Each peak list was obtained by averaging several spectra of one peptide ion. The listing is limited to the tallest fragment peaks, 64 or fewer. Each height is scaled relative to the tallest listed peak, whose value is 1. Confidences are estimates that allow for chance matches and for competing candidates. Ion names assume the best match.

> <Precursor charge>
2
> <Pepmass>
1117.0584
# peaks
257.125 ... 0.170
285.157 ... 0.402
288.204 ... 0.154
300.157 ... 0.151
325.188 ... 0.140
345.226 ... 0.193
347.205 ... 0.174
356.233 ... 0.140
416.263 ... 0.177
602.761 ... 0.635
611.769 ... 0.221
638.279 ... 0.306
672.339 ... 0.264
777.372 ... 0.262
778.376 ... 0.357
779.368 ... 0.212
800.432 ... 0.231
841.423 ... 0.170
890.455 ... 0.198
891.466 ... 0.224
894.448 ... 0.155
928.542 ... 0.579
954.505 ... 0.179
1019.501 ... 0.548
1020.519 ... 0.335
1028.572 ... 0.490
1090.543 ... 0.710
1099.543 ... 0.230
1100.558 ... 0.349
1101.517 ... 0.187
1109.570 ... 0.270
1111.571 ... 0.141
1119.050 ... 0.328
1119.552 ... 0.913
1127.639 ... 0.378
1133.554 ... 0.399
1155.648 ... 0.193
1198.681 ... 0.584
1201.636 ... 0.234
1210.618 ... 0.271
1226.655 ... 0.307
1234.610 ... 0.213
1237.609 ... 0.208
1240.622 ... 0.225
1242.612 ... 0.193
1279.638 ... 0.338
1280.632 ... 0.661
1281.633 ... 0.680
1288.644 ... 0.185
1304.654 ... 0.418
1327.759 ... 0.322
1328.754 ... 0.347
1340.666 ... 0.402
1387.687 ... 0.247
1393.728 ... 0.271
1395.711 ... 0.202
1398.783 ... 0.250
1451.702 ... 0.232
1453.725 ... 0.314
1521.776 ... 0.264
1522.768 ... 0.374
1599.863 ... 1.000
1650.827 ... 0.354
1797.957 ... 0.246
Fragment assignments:
- 347.205: y3 +ATR
- 777.372: y7
- 890.455: y8 +L
- 1133.554: y10 +N(deam)Q
- 1280.632: y11 +F
- 1393.728: y12 +I
- 1521.776: y13 +Q
- 1100.558: b10
- 672.339: y6-H2O
- 891.466: y8 13C
- 1281.633: y11 13C
- 1522.768: y13 13C
Candidate: AQLGDVQQIFN(deam)QLSDDIATR
Estimated confidence: 0.75
Also possible: AQLGDVQQIFNQ(deam)LSDDIATR 0.10
The peaks do not settle the modification site.
Source protein: Uncharacterized protein YbiU (ybiU, P75791) | Residues: 27-46 | Taxon: Escherichia coli

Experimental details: Species sampled: Escherichia coli. Precursors were fragmented using HCD.